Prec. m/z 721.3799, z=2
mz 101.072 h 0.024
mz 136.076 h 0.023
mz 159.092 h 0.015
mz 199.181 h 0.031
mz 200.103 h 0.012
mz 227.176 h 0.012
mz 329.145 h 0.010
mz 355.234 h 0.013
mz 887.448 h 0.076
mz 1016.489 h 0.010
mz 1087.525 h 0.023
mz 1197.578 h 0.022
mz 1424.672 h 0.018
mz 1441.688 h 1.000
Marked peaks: 887.45 -> y8; 199.18 -> a2; 101.07 -> imm Q; 1087.53 -> y10; 1197.58 -> y11-18; 355.23 -> b3; 227.18 -> b2; 1016.49 -> y9
Peptide candidates:
#1 LLQAEPNDVDLSK (fairly high, 90%)
Calculated mass: 1440.7460 Da
Mass error: -0.5 ppm
Share of listed intensity explained: 16%
Order taken from the database: P6-K13

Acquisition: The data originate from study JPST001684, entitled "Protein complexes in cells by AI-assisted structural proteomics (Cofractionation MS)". The material is from Bacillus subtilis subsp. subtilis str. 168. Sample conditions: strain: 168. Proteins were proteolysed with trypsin. Instrument used: Q Exactive.